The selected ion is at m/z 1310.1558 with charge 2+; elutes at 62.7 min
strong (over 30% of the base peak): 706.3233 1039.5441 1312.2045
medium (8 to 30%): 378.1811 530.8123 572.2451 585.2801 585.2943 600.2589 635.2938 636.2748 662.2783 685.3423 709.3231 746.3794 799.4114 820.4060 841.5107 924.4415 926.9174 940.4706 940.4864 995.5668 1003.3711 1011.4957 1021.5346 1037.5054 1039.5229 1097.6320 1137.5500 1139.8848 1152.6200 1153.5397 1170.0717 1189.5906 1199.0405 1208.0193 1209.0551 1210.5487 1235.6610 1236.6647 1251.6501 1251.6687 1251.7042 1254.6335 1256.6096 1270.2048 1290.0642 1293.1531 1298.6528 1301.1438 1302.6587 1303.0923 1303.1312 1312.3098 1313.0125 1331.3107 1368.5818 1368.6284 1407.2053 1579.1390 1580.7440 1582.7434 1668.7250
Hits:
  QLLDDGAQVVLVDTDFAIAQEC[+57.0215]AK | 85%
Mass error: +2.8 ppm | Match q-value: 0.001 | From protein: SDR family oxidoreductase (NEF87_002424, A0ABY6HUL1) | Neutral mass: 2618.297 Da
Identified fragments:
706.3233,y(6)
1039.5441,b(10)
1368.6284,y(12)
940.4706,b(9)
1037.5054,y(9)
1301.1438,precursor-H2O^2
378.1811,y(3)
1021.5346,b(10)-H2O
1152.6200,b(11)
585.2943,b(5)
1251.7042,b(12)
1189.5906,y(22)^2
635.2938,y(5)
1580.7440,y(14)

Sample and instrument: Origin (species): Candidatus Lokiarchaeum ossiferum. The sample: material: formaldehyde-crosslinked cell lysate; treatment: anti-Lokiactin antibody pull-down; extract: immunoprecipitation, on-bead digest. Proteins were digested with trypsin. Measurements were performed with timsTOF HT as the instrument.